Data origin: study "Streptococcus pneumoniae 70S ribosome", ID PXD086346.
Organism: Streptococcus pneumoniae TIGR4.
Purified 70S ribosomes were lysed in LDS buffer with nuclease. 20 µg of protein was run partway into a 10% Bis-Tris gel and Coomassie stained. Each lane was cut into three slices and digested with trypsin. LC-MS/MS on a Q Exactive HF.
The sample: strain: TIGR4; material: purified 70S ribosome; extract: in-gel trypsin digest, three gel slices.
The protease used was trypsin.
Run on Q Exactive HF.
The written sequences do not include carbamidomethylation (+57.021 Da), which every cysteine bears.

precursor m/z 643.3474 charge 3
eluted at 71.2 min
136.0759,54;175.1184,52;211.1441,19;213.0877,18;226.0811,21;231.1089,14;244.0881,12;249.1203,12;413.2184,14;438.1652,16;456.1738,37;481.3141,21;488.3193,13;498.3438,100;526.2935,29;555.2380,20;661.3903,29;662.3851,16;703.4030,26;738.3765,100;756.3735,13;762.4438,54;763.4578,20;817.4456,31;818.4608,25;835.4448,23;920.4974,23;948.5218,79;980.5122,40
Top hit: [Acetyl]-RDVLPDPLYNSQLVTR 85%
Modifications: acetylation on the N-terminus
Formula: C85H138N24O27
Theoretical neutral mass: 1927.0163 Da
Precursor mass error: +2.1 ppm
From protein: Small ribosomal subunit protein uS7 (rpsG, Q97SQ4)
Position in protein: 10-25
Neutral mass: 1927.020 Da
Order taken from the database: R1-V3, P5-D6, S11-Q12, L13-T15
Identified fragments:
136.0759,54 <imm. Y>;175.1184,52 <y1>;211.1441,19 <int. LP>;213.0877,18 <int. PD>;226.0811,21 <none>;231.1089,14 <none>;244.0881,12 <none>;249.1203,12 <none>;413.2184,14 <b3>;438.1652,16 <none>;456.1738,37 <none>;481.3141,21 <none>;488.3193,13 <y4>;498.3438,100 <none>;526.2935,29 <b4>;555.2380,20 <none>;661.3903,29 <none>;662.3851,16 <none>;703.4030,26 <y6>;738.3765,100 <b6>;756.3735,13 <none>;762.4438,54 <none>;763.4578,20 <none>;817.4456,31 <y7>;818.4608,25 <none>;835.4448,23 <b7>;920.4974,23 <none>;948.5218,79 <b8>;980.5122,40 <y8>